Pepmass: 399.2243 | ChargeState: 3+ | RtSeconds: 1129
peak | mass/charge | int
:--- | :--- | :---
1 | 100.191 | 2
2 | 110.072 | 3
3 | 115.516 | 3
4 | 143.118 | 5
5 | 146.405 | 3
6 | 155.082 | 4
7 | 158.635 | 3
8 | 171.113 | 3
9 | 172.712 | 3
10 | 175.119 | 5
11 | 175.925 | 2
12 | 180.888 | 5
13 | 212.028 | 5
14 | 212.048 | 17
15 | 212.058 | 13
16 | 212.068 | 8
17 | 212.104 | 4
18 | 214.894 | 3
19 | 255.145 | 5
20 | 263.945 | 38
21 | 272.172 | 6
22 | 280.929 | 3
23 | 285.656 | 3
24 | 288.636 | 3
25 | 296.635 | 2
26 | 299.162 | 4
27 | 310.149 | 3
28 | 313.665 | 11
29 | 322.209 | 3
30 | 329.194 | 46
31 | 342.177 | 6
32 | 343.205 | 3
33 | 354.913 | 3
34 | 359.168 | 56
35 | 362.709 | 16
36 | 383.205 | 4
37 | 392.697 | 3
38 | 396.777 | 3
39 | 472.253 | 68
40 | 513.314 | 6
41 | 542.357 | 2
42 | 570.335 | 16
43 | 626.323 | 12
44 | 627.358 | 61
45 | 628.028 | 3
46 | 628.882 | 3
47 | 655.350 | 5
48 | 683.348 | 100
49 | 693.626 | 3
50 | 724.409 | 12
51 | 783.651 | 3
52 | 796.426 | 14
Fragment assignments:
- 143.118: int. GL-28
- 155.082: int. PG
- 171.113: int. GL
- 175.119: y1
- 212.104: int. PGG
- 255.145: y2-17
- 272.172: y2
- 313.665: b6^2
- 329.194: y3
- 342.177: b7^2
- 359.168: b3
- 362.709: y8^2
- 383.205: y4-17
- 472.253: b4
- 513.314: y5
- 570.335: y6
- 626.323: b6
- 627.358: y7
- 655.350: a7
- 683.348: b7
- 724.409: y8
- 796.426: b8
ID: RSDLPGGLAGPR (very strong, 99%)
PTMs: none | Chemical formula: C50H86N18O16 | Taxon: Homo sapiens | Precursor neutral mass: 1194.651 Da | Stretches of unproven order: R1-D3

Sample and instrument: Sample from Homo sapiens. Experimental condition: strain: U2OS; material: cells; method: Q Exactive HF; fraction: F5. Enzyme used for proteolysis: trypsin. MS/MS fragmentation: HCD.